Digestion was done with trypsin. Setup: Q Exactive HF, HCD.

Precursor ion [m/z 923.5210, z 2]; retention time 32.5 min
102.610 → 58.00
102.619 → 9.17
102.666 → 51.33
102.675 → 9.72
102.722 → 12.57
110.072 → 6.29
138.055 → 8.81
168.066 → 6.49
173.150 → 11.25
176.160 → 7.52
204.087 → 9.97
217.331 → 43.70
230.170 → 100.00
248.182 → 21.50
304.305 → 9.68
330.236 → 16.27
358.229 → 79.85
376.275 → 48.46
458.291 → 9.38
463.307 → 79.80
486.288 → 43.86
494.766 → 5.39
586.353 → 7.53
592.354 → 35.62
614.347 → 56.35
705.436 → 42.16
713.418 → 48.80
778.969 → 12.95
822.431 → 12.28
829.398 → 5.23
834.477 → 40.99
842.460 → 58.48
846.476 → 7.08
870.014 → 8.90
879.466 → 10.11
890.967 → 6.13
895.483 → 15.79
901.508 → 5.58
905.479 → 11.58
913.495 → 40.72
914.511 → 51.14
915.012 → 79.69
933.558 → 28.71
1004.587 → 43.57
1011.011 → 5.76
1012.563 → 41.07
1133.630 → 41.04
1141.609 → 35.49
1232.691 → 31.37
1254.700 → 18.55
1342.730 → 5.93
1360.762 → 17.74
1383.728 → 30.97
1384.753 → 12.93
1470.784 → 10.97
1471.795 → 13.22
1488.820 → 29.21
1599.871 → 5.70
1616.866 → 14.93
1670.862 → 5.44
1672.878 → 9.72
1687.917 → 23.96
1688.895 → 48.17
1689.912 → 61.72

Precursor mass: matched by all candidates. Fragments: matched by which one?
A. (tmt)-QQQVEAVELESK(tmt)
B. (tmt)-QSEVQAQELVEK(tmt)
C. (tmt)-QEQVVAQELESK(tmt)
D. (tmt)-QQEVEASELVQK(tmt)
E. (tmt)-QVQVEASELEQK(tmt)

Candidate A: (tmt)-QQQVEAVELESK(tmt).

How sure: 99%
Annotated peaks:
- tag ion, 230.170
- b1, 358.229
- y2, 463.307
- prec-NH3++, 915.012
- b5, 842.460
- b3, 614.347
- prec-H2O++, 914.511
- b4, 713.418
- y1, 376.275
- b2, 486.288
- y7, 1004.587
- y4, 705.436
- b7, 1012.563
- y8, 1133.630
- y5, 834.477
- b6, 913.495
- y3, 592.354
- b8, 1141.609
- y9, 1232.691
- b10, 1383.728
- y11, 1488.820
- y6, 933.558
- b9, 1254.700
- y10, 1360.762
- a1, 330.236
- b6-H2O, 895.483
- y11-NH3, 1471.795
- b11, 1470.784
- a2, 458.291
- a3, 586.353
- y10-H2O, 1342.730